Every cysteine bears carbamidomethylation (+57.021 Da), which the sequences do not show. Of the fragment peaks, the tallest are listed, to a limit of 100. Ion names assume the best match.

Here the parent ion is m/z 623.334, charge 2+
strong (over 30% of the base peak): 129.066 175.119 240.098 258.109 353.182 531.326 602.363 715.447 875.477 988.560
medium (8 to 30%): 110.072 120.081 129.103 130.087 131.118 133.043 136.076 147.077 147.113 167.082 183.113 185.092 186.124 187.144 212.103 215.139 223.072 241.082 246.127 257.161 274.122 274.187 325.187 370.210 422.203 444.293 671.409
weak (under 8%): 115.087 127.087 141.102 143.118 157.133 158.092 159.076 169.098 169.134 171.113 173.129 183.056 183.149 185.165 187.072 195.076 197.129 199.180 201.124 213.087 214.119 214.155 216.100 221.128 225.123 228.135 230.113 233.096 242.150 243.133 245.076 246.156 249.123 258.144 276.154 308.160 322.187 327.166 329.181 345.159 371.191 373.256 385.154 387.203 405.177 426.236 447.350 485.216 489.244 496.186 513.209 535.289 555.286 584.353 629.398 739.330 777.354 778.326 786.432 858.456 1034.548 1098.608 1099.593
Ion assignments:
mz,ion
175.119,y1 +R
274.187,y2 +V
373.256,y3 +V
444.293,y4 +A
531.326,y5 +S
602.363,y6 +A
715.447,y7 +L
875.477,y8 +C
988.560,y9 +L
258.109,b2 +EQ
371.191,b3 +L
158.092,y1-NH3
257.161,y2-NH3
584.353,y6-H2O
858.456,y8-NH3
1098.608,y10-H2O
1099.593,y10-NH3
240.098,b2-H2O
241.082,b2-NH3
353.182,b3-H2O
513.209,b4-H2O
230.113,a2
143.118,int AV-CO
159.076,int AS
171.113,int AV
214.155,int QL-CO
242.150,int QL
246.127,int LC-CO
258.144,int SAV
274.122,int LC
329.181,int ASAV
345.159,int CLA
387.203,int LCL
133.043,immonium C(cam)
Peptide: EQLCLASAVVR [high]
Modified residues: only the fixed ones | Backbone bonds with an ion: 9 of 10 | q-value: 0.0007

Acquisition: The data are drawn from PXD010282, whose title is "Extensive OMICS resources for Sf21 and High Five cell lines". Organisms in this study: Spodoptera frugiperda and Trichoplusia ni. Conditions of this sample: strain: Sf21; material: cells; extract: tryptic peptides, high pH reversed-phase prefractionated; method: MaxQuant Andromeda peak list, HCD FTMS. The protease used was trypsin. Where isotope peaks gave a fragment's charge, it was converted to its singly charged m/z.